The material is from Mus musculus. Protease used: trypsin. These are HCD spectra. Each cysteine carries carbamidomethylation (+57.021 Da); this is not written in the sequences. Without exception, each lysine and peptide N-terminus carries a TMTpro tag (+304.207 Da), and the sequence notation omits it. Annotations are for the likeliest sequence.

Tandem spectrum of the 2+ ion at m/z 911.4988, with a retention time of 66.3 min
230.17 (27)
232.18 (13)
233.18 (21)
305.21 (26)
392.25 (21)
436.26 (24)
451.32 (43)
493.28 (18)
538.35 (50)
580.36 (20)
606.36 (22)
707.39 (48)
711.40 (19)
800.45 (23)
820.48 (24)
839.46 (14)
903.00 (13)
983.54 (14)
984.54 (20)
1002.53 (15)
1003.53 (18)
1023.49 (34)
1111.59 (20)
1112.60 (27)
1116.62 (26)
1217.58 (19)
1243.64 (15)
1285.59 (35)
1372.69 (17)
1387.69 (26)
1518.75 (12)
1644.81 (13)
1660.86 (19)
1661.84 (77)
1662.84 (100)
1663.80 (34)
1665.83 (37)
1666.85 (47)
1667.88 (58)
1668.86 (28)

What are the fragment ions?
451.32 y1
580.36 y2
711.40 y3
839.46 y4
1002.53 y5
392.25 b1
707.39 b4
820.48 b5
983.54 b6
1111.59 b7
305.21 tag ion
1003.53 y5 isotope

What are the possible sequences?
SLSDIYQMEK
Confidence: almost certain

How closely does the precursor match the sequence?
From the calculated m/z, 911.4992, an error of -0.5 ppm follows.

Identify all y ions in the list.
y1, y2, y3, y4 and y5.